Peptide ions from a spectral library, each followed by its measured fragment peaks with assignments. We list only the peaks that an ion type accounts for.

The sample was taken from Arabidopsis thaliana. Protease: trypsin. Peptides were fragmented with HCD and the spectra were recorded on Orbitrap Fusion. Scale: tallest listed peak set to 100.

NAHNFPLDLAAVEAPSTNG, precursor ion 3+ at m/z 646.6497
110.071	17	imm(H)
120.081	41	imm(F)
190.081	26	y2+
242.148	18	int. AAV
291.126	18	y3+
300.158	21	int. DLA
326.170	28	int. PLD
341.162	24	b6++
455.215	88	b8++
475.214	81	y5+
511.760	36	b9++
512.257	38	b9++ isotope
547.275	32	b10++
547.776	35	b10++ isotope
584.258	60	b5+
909.423	100	b8+
1164.583	44	b11+
Conf.: very strong

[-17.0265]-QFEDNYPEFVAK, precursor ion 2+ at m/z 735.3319
102.054	22	imm(E)
120.081	20	imm(F)
129.102	11	y1-H2O+
130.086	8	y1-NH3+
136.076	10	imm(Y)
147.112	16	y1+
200.141	6	y2-H2O+
202.082	11	int. DN-CO
218.150	46	y2+
227.067	14	int. ED-H2O
227.103	17	int. PE
230.077	13	int. DN
231.113	62	a2+
245.076	11	int. ED
259.108	38	b2+
317.219	25	y3+
341.110	18	int. EDN-H2O
345.692	5	y6++
359.120	11	int. EDN
374.172	46	int. PEF
388.151	24	b3+
464.287	16	y4+
473.239	21	int. PEFV
503.180	10	b4+
544.277	6	int. PEFVA
617.224	10	b5+
690.383	100	y6+
780.284	21	b6+
853.442	20	y7+
967.487	6	y8+
Conf.: very strong

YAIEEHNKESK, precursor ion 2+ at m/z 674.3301
129.102	32	y1-H2O+
136.076	61	imm(Y)
147.112	14	y1+
157.133	29	int. AI-CO
185.127	20	int. AI
207.113	71	a2+
234.145	58	y2+
235.107	69	b2+
491.732	36	y8-H2O++
500.742	22	y8++
548.773	22	y9-NH3++
557.281	100	y9++
592.798	64	y10++
605.324	37	y5+
665.321	21	precursor-H2O++
742.387	46	y6+
743.341	23	b6+
853.414	27	y7-H2O+
857.380	19	b7+
871.425	59	y7+
982.452	32	y8-H2O+
1000.472	74	y8+
1113.550	55	y9+
Conf.: very strong

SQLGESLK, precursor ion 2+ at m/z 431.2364
84.044	12	imm(E-H2O)
84.080	56	imm(K-NH3)
86.096	48	imm(L/I)
102.055	7	imm(E)
129.102	50	y1-H2O+
130.086	32	y1-NH3+
147.112	50	y1+
199.071	18	b2-NH3+
216.098	93	b2+
256.093	11	int. GES-H2O
260.197	24	y2+
274.103	20	int. GES
347.229	32	y3+
369.177	13	b4-NH3+
387.190	9	int. LGES
476.273	10	y4+
498.218	7	b5-NH3+
533.294	73	y5+
646.377	100	y6+
757.410	30	y7-NH3+
Conf.: very strong

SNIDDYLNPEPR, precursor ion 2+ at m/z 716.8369
136.076	13	imm(Y)
174.086	9	a2+
175.119	14	y1+
185.055	12	b2-NH3+
202.082	100	b2+
272.172	52	y2+
344.145	13	int. IDD
498.267	38	y4+
612.311	29	y5+
725.393	25	y6+
888.458	21	y7+
1003.486	17	y8+
1118.520	25	y9+
Conf.: very strong

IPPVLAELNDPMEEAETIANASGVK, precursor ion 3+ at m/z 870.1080
129.102	10	y1-H2O+
130.086	9	y1-NH3+
147.113	14	y1+
173.092	8	int. AE-CO
183.149	16	a2+
186.088	11	int. AN
187.144	9	int. TI-CO
197.128	14	int. PV
201.087	17	int. AE
201.106	16	int. PM-CO
211.144	22	b2+
213.086	14	int. DP
215.137	8	int. TI
229.100	17	int. PM
231.097	9	int. ET
241.083	11	int. EE-H2O
246.180	7	y2+
259.093	21	int. EE
294.181	21	int. PPV
303.203	21	y3+
327.128	7	int. NDP
358.143	44	int. PME
379.274	9	a4+
390.236	35	y4+
407.266	46	b4+
461.272	29	y5+
473.173	9	int. DPME
478.301	19	int. PPVLA
487.186	26	int. PMEE
520.351	26	b5+
575.315	53	y6+
591.386	28	b6+
607.345	23	int. PPVLAE
629.326	8	y7-NH3+
646.352	97	y7+
692.433	8	a7+
720.430	46	b7+
759.439	42	y8+
833.516	35	b8+
860.485	62	y9+
947.555	15	b9+
971.519	12	y10-H2O+
989.529	41	y10+
1045.559	17	b10-NH3+
1060.563	34	y11+
1062.583	100	b10+
1189.611	21	y12+
1290.672	17	b12+
1301.632	8	y13-NH3+
1318.650	10	y13+
Conf.: very strong